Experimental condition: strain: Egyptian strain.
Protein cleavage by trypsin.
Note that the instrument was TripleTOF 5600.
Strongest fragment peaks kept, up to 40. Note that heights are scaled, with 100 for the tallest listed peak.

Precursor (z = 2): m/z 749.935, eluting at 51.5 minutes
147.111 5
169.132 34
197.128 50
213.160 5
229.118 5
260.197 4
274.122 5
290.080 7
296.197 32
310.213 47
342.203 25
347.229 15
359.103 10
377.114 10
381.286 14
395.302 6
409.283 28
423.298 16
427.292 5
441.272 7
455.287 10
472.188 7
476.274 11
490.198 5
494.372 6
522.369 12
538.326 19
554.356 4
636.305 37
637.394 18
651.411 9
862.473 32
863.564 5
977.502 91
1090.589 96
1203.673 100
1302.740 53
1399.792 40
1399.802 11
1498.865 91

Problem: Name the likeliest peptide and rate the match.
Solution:
  VPVLLDIIC(+57.02)ESLK (prob. 99%)

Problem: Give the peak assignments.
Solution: y1 at 147.111, y2 at 260.197, y3 at 347.229, y4 at 476.274, y5 at 636.305, y7 at 862.473, y8 at 977.502, y9 at 1090.589, y10 at 1203.673, y11 at 1302.740, y12 at 1399.792, b2 at 197.128, b3 at 296.197, b4 at 409.283, b5 at 522.369, b6 at 637.394, b8 at 863.564, a2 at 169.132, a4 at 381.286, a5 at 494.372, p at 1498.865, int. VL at 213.160, int. LD at 229.118, int. IC(+57.02) at 274.122, int. C(+57.02)E at 290.080, int. PVL at 310.213, int. LLD at 342.203, int. C(+57.02)ES-H2O at 359.103, int. C(+57.02)ES at 377.114, int. PVLL at 423.298, int. VLLD at 441.272, int. LLDI at 455.287, int. IC(+57.02)ES at 490.198, int. PVLLD at 538.326, int. PVLLDI at 651.411

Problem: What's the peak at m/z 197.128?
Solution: The ion b2 accounts for m/z 197.128: the first 2 residues (VP), charge 1+.

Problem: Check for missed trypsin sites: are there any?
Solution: No missed cleavages.